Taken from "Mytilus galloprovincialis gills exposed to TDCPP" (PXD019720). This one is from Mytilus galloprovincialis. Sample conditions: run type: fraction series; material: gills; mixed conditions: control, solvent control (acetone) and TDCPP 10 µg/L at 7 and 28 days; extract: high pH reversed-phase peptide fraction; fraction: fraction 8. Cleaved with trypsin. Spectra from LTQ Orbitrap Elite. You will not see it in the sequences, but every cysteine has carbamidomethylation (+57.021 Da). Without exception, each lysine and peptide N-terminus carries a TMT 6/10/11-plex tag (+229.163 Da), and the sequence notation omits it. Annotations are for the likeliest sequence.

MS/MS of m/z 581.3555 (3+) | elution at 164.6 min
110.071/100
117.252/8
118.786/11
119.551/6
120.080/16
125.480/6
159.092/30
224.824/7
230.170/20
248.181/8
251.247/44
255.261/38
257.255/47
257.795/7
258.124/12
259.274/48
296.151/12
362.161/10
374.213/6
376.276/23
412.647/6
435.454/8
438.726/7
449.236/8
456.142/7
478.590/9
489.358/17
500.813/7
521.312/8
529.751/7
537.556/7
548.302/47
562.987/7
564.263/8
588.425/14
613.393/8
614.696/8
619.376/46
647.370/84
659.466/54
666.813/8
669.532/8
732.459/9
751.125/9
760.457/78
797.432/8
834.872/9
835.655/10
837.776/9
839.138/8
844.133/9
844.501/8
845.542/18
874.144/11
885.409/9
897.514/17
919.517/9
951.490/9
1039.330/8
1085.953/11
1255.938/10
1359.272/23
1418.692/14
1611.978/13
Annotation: 376.276 y1, 489.358 y2, 588.425 y3, 659.466 y4, 845.542 y5, 548.302 b3, 647.370 b4, 760.457 b5, 897.514 b6, 619.376 a4, 732.459 a5, 258.124 int. WA, 110.071 H immonium, 120.080 F immonium, 159.092 W immonium, 230.170 whole tag
Match: GFNVLHWAVLK, probability 0.99
Elemental formula: C79[13C]8H134N18[15N]2O17 | Calculated mass: 1741.0445 Da | Error: +0.1 ppm | Share of listed intensity explained: 51% | Bond coverage: 8 of 10 | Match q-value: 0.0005 | Order not shown by the fragments: G1-N3